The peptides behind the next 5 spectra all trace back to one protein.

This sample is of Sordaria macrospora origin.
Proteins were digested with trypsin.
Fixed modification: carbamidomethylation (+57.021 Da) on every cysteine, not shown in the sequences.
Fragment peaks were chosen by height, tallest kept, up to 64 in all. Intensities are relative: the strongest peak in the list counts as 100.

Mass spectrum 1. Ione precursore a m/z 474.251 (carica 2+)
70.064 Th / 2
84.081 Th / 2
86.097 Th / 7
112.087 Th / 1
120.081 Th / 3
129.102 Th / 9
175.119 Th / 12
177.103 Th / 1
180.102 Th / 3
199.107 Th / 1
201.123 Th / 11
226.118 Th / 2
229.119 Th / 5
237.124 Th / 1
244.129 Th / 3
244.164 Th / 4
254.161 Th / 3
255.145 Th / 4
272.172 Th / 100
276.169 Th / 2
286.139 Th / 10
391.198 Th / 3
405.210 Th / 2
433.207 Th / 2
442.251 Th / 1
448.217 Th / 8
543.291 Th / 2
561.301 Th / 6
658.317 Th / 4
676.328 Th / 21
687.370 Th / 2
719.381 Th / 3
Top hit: DLGFKDPR
Conf.: near certain
Other contenders: none in contention
Peaks accounted for: 70.064 (Imm-P), 84.081 (Imm-K-NH3), 86.097 (Imm-L/I), 112.087 (Imm-R-NH3), 120.081 (Imm-F), 175.119 (y1), 201.123 (a2), 229.119 (b2), 244.129 (internal-KD), 254.161 (y2-H2O), 255.145 (y2-NH3), 272.172 (y2), 276.169 (internal-FK), 286.139 (b3), 391.198 (internal-FKD), 405.210 (a4), 433.207 (b4), 448.217 (internal-GFKD), 543.291 (b5-H2O), 561.301 (b5), 658.317 (b6-H2O), 676.328 (b6), 719.381 (y6)

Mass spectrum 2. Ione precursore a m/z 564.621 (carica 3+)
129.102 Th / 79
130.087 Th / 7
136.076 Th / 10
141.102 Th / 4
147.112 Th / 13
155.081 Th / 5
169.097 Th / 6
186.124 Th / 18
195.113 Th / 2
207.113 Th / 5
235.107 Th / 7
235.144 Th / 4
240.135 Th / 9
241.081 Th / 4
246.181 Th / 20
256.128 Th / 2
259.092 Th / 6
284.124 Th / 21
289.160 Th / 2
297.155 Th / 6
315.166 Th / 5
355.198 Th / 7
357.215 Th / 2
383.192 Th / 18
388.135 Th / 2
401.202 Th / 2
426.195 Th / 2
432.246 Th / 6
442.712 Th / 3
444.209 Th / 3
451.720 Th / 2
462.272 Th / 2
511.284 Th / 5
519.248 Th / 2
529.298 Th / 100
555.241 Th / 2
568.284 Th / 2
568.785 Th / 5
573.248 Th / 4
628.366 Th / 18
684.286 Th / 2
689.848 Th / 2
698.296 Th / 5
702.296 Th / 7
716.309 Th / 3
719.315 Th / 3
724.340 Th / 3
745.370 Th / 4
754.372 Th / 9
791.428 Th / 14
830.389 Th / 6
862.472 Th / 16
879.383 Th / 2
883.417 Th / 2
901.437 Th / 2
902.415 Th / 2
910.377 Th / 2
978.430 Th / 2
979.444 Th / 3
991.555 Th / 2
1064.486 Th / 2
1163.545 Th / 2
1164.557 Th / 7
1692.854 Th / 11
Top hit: GKEEEEKAYVPGEVK
Conf.: near certain
Other contenders: none in contention
Peaks accounted for: 129.102 (y1-H2O), 130.087 (y1-NH3), 136.076 (Imm-Y), 147.112 (y1), 155.081 (internal-PG), 169.097 (b2-NH3), 186.124 (b2), 207.113 (internal-AY-CO), 235.107 (internal-AY), 241.081 (internal-EE-H2O), 246.181 (y2), 259.092 (internal-EE), 284.124 (internal-PGE), 297.155 (b3-H2O), 315.166 (b3), 357.215 (y3-H2O), 383.192 (internal-VPGE), 388.135 (internal-EEE), 426.195 (b4-H2O), 432.246 (y4), 444.209 (b4), 462.272 (internal-KAYV), 511.284 (y5-H2O), 529.298 (y5), 555.241 (b5-H2O), 573.248 (b5), 628.366 (y6), 684.286 (b6-H2O), 702.296 (b6), 791.428 (y7), 830.389 (b7), 862.472 (y8), 883.417 (b8-H2O), 1064.486 (b9), 1163.545 (b10)

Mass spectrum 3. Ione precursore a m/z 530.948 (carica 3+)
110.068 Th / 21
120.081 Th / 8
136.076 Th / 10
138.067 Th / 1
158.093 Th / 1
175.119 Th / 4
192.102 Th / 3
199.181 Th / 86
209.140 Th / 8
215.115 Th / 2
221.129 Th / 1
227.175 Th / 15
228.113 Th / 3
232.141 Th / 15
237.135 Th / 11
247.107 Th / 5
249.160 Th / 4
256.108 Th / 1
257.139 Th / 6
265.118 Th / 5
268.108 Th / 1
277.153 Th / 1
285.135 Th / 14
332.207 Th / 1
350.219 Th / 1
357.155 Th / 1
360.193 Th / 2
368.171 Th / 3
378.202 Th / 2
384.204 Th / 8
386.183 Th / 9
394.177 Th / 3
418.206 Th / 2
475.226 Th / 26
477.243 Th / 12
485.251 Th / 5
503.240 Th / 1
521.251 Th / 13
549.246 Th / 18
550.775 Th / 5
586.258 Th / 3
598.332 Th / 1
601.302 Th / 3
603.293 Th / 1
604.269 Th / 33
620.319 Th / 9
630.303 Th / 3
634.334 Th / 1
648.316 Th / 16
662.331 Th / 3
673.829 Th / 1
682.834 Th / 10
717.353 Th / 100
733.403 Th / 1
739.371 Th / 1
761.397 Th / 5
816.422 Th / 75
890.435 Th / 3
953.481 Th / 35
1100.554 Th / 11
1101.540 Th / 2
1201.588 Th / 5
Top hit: IIYTFHVIEGGEGR
Conf.: near certain
Other contenders: none in contention
Peaks accounted for: 120.081 (Imm-F), 136.076 (Imm-Y), 158.093 (y1-NH3), 175.119 (y1), 199.181 (a2), 209.140 (internal-HV-CO), 215.115 (y2-NH3), 227.175 (b2), 232.141 (y2), 237.135 (internal-HV), 247.107 (internal-YT-H2O), 249.160 (internal-IY-CO), 257.139 (internal-FH-CO), 265.118 (internal-YT), 277.153 (internal-IY), 285.135 (internal-FH), 350.219 (internal-HVI), 360.193 (internal-IYT-H2O), 368.171 (internal-TFH-H2O), 378.202 (internal-IYT), 384.204 (internal-FHV), 386.183 (internal-TFH), 418.206 (y4), 475.226 (y5), 477.243 (y9++), 485.251 (internal-TFHV), 549.246 (internal-YTFH), 550.775 (y10++), 586.258 (y6-H2O), 601.302 (y11++), 604.269 (y6), 673.829 (y12-H2O++), 682.834 (y12++), 717.353 (y7), 739.371 (y13++), 816.422 (y8), 953.481 (y9), 1100.554 (y10), 1201.588 (y11)

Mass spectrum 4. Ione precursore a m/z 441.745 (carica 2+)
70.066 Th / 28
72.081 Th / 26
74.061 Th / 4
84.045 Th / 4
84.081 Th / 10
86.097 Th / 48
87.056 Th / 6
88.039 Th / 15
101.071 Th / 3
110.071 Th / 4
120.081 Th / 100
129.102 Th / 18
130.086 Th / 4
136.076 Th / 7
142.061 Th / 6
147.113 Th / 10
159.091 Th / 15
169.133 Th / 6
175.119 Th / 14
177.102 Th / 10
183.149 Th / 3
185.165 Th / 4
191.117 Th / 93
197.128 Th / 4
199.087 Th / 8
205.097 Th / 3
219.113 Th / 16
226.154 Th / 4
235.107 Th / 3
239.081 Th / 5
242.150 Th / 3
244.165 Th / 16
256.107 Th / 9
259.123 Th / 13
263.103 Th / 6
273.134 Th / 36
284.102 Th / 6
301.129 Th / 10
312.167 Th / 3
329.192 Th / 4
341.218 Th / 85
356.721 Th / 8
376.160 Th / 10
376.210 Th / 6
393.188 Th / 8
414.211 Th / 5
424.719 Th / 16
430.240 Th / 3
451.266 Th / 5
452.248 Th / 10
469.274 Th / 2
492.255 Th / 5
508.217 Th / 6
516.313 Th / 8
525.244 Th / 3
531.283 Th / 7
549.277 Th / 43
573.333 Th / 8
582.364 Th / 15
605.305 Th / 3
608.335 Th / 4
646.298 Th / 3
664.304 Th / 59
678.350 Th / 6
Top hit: NWLQPPK
Conf.: near certain
Other contenders: none in contention
Peaks accounted for: 70.066 (Imm-P), 84.045 (Imm-Q-NH3), 84.081 (Imm-K-NH3), 86.097 (Imm-L/I), 87.056 (a1), 101.071 (Imm-Q), 129.102 (y1-H2O), 130.086 (y1-NH3), 147.113 (y1), 159.091 (Imm-W), 226.154 (y2-H2O), 244.165 (y2), 273.134 (a2), 284.102 (b2-NH3), 301.129 (b2), 341.218 (y3), 376.210 (y6-NH3++), 414.211 (b3), 451.266 (y4-H2O), 452.248 (y4-NH3), 469.274 (y4), 525.244 (b4-NH3), 582.364 (y5)

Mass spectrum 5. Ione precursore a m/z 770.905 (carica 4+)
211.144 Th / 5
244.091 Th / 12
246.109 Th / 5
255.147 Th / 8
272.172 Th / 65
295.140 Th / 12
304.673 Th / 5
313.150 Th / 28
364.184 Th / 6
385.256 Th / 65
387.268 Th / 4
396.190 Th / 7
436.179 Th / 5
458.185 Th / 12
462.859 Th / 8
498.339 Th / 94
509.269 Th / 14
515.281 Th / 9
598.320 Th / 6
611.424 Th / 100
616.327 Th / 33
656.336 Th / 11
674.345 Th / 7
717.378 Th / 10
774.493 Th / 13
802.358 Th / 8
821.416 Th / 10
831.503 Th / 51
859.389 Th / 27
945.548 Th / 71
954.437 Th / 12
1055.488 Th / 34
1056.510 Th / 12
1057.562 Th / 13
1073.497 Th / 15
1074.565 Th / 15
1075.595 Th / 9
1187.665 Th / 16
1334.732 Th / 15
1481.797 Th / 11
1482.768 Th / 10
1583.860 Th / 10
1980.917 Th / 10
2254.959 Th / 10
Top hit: [Acetyl]-ADQTKTDGLTPSQLTFFLENGYLIIPR
Conf.: near certain
Other contenders: none in contention
Peaks accounted for: 211.144 (internal-IP), 244.091 (internal-DQ), 255.147 (y2-NH3), 272.172 (y2), 295.140 (internal-PSQ-H2O), 313.150 (internal-PSQ), 385.256 (y3), 396.190 (internal-TFF), 458.185 (b4), 498.339 (y4), 611.424 (y5), 674.345 (internal-PSQLTF), 774.493 (y6), 802.358 (b7), 831.503 (y7), 859.389 (b8), 945.548 (y8), 954.437 (b9-H2O), 1055.488 (b10-H2O), 1057.562 (y9-NH3), 1073.497 (b10), 1187.665 (y10), 1334.732 (y11), 1481.797 (y12)

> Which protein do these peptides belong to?
Phytanoyl-CoA dioxygenase (SMACR_04372, A0A8S8ZDE0).

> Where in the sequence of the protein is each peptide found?
ADQTKTDGLTPSQLTFFLENGYLIIPR (2-28), DLGFKDPR (147-154), GKEEEEKAYVPGEVK (257-271), IIYTFHVIEGGEGR (296-309), NWLQPPK (315-321).

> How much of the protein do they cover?
Covered residues: 71/329 (22%).